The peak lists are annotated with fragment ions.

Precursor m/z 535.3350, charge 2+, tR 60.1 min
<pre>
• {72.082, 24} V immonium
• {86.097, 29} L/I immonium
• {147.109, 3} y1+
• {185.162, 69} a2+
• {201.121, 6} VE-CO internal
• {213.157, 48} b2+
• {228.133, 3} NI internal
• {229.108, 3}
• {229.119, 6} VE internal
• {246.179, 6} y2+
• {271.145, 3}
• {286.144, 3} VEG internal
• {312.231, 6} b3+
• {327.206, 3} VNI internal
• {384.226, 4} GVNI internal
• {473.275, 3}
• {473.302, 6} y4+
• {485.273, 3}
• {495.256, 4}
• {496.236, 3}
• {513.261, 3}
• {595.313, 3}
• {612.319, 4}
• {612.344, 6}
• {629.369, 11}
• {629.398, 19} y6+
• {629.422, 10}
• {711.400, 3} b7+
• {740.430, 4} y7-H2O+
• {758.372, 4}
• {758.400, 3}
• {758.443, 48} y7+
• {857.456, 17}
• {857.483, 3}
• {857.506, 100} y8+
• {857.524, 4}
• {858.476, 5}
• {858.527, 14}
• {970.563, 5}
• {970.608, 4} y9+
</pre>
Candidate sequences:
- VIVEGVNIVK (99%)
Modifications: none
Formula: C49H88N12O14
Precursor mass error: +1.1 ppm
Intensity explained: 78%
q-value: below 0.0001
Protein: Large ribosomal subunit protein uL24 (rplX, A5VLJ4)
Residues: 33-42
Measured neutral mass: 1068.655 Da

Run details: The enzyme used for digestion was trypsin. The instrument was TripleTOF 5600.